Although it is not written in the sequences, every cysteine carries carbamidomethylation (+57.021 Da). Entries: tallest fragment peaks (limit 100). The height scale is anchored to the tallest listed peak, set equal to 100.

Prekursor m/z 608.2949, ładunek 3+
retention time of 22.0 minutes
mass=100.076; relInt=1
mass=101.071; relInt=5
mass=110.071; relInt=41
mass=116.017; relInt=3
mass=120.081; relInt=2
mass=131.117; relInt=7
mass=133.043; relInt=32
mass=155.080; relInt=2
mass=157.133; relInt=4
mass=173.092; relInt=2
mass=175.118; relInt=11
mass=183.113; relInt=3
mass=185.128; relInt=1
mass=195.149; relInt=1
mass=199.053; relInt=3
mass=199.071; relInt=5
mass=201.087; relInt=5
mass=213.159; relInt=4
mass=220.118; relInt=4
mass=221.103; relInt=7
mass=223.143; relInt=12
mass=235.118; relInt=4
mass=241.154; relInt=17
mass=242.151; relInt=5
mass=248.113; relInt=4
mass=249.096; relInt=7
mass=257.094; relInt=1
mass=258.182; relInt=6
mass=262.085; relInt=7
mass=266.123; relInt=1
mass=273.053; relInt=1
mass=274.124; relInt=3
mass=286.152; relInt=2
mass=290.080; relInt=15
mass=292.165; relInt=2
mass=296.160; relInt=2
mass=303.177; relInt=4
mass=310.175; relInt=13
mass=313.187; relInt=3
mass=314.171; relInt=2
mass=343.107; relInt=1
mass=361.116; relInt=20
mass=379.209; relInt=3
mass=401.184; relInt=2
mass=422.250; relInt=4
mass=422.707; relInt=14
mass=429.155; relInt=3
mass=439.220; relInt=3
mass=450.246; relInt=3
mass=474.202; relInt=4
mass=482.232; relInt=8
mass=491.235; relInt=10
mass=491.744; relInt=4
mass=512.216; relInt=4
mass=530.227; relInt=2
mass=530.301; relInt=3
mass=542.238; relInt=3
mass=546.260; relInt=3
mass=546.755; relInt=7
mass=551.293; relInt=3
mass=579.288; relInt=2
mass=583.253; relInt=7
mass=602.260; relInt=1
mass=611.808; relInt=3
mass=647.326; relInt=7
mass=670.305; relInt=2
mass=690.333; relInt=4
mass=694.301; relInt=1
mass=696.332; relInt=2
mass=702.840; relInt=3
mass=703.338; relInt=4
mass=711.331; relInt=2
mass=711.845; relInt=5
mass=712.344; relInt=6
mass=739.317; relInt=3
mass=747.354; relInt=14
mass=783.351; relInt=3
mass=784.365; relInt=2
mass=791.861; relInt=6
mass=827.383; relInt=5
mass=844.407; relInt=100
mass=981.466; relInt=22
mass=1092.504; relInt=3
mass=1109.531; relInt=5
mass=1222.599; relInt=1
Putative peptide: (+27.99)-VLCEALQHPGCNIQR - medium
Ions assigned:
ion	m/z
a1	100.076
imm(Q)	101.071
imm(H)	110.071
imm(C(cam))	133.043
PG internal	155.080
AL-CO internal	157.133
EA-CO internal	173.092
y1	175.118
AL internal	185.128
EA internal	201.087
a2	213.159
b2-H2O	223.143
HP internal	235.118
b2	241.154
LQ internal	242.151
CE-CO internal	262.085
QH internal	266.123
y2-NH3	286.152
CE internal	290.080
EAL-H2O internal	296.160
y2	303.177
ALQ internal	313.187
EAL internal	314.171
CEA-H2O internal	343.107
CEA internal	361.116
LQH internal	379.209
b3	401.184
y7++	422.707
PGCN internal	429.155
ALQH internal	450.246
LCEA internal	474.202
y8++	491.235
b4-H2O	512.216
b4	530.227
y4	530.301
PGCNI internal	542.238
y9-NH3++	546.755
b5-H2O	583.253
y10++	611.808
y11++	647.326
y5	690.333
b6-H2O	696.332
y12-H2O++	702.840
y12-NH3++	703.338
y12++	711.845
y12++ M+1	712.344
y6	747.354
y13-NH3++	783.351
y13++	791.861
y7-NH3	827.383
y7	844.407
y8	981.466
y9-NH3	1092.504
y9	1109.531
y10	1222.599

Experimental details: The sample derives from Mus musculus. Cleaved with trypsin. Acquisition: HCD on Q Exactive HF.